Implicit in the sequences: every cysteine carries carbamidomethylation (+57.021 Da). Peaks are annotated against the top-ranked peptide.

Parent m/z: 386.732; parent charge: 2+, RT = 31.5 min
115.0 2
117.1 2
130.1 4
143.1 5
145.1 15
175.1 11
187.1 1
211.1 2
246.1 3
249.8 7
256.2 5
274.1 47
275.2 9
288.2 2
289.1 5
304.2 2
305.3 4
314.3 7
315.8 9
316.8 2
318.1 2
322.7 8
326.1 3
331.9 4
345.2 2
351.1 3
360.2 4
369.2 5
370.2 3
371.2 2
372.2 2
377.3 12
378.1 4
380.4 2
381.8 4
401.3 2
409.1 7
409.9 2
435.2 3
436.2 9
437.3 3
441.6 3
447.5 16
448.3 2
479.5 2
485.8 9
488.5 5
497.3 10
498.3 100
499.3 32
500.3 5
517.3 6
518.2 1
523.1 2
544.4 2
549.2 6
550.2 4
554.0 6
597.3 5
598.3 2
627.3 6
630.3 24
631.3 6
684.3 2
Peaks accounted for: y4 = 517.3, y5 +L = 630.3, y5^2+ = 315.8, b2 +AA = 143.1, b3 +L = 256.2, b4 +I = 369.2, b5 +E = 498.3, y1-NH3 = 130.1, b5 isotope = 499.3, y4 isotope = 518.2, y5 isotope = 631.3
Best hit: AALIEKQ
Conf.: 95%
Modifications: none
Calculated mass: 771.4491 Da
Share of listed intensity explained: 41%
Bond coverage: 4 of 6
Protein match: Phage shock protein A (pspA, P0AFM7)
Residues: 89-95
Organism: Escherichia coli

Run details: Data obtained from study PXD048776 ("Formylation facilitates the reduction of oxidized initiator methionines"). organism=Escherichia coli. The study asks how formylation or acetylation of initiator methionines affects their oxidation and their enzymatic reduction by methionine sulfoxide reductases. These two runs appear to be in vitro assays of a formylated MobB N-terminal substrate reduced by MsrA or by MsrB. Sample details: method: C18 nanoLC, Orbitrap Fusion Lumos, positive mode, DDA CID. The peptides come from proteins digested with trypsin. How were the ions fragmented? By CID. Fragment tolerance: 0.5 m/z.